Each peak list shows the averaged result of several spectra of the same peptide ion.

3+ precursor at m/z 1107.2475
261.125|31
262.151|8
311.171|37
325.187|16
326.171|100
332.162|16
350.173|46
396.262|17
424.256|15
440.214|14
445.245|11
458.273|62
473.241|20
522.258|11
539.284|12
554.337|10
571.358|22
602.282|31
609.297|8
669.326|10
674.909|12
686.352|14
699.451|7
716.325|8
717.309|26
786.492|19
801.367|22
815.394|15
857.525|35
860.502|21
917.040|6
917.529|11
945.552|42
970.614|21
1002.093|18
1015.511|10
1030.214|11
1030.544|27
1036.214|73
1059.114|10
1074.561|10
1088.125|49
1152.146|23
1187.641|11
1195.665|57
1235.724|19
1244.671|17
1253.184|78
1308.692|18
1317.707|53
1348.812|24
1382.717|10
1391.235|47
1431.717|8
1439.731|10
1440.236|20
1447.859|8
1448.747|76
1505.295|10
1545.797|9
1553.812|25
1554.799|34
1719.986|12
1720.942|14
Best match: VNPIDFEN[Deamidated]SEGNLGLSNAVLQHLASKLPVSR
Chance of being right: 80%
Close rivals: VNPIDFENSEGN[Deamidated]LGLSNAVLQHLASKLPVSR 15%
Too few site-determining ions to place the modification firmly.
Marked peaks (best match):
262.151 y2 +SR
458.273 y4 +PV
571.358 y5 +L
699.451 y6 +K
786.492 y7 +S
857.525 y8 +A
970.614 y9 +L
554.337 y10++ +H
1235.724 y11 +Q
1348.812 y12 +L
674.909 y12++
1719.986 y16
860.502 y16++
917.040 y17++ +L
945.552 y18++ +G
1002.093 y19++ +L
1059.114 y20++ +N
1152.146 y22++ +EG
1195.665 y23++ +S
1253.184 y24++ +N[Deamidated]
1317.707 y25++ +E
1391.235 y26++ +F
1448.747 y27++ +D
1505.295 y28++ +I
1553.812 y29++ +P
1036.214 y29+++
311.171 b3 +VNP
424.256 b4 +I
539.284 b5 +D
686.352 b6 +F
815.394 b7 +E
1244.671 y24-NH3++
1308.692 y25-H2O++
1382.717 y26-NH3++
1439.731 y27-H2O++
1440.236 y27-NH3++
522.258 b5-NH3
669.326 b6-NH3
396.262 a4
325.187 int. NPI
326.171 int. PID
440.214 int. NPID
473.241 int. PIDF
602.282 int. PIDFE
717.309 int. PIDFEN[Deamidated]
917.529 y17++ iso1

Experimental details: The sample comes from Escherichia coli. Note that fragmentation was by HCD.